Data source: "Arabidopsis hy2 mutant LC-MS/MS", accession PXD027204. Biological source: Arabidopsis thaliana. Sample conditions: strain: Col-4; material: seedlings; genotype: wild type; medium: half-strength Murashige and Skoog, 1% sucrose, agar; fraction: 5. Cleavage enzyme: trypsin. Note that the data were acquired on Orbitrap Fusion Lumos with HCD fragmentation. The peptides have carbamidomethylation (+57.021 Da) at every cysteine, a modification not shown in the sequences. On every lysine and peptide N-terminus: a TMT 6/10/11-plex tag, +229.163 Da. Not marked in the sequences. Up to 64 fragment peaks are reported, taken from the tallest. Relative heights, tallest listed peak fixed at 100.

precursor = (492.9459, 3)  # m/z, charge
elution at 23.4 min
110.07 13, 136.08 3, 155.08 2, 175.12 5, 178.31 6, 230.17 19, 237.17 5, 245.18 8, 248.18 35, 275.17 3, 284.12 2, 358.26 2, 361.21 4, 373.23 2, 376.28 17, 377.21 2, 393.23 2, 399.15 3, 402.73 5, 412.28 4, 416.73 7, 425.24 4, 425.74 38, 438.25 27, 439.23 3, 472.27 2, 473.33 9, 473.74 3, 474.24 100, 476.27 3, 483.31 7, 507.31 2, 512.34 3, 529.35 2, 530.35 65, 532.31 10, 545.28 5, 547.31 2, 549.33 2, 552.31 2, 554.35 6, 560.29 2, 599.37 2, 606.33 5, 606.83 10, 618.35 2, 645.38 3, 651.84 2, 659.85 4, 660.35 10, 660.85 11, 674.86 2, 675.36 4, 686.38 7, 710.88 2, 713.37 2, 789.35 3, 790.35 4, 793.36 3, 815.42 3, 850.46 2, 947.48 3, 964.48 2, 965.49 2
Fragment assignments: 474.24: b6²⁺, 530.35: y3, 230.17: whole tag, 376.28: y1, 532.31: b2-NH3, 473.33: y2, 416.73: b5²⁺, 686.38: b4-NH3, 237.17: y2²⁺, 275.17: b2²⁺, 645.38: y4, 947.48: b6, 815.42: b5-NH3, 399.15: int(PGEN(+0.98)), 512.34: y3-H2O, 136.08: immonium Y, 393.23: b1, 155.08: int(PG), 284.12: int(PGE), 358.26: y1-H2O, 549.33: b2
Best hit: YRPGEN(+0.98)GPK (99%)
Chemical formula: C60[13C]8H107N15[15N]2O19 | Calculated monoisotopic mass: 1475.8138 Da | Error: +1.4 ppm | Explained intensity: 51% | Backbone bonds with an ion: 6 of 8 | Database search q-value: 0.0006 | Measured neutral mass: 1475.816 Da | Order taken from the database: P3-E5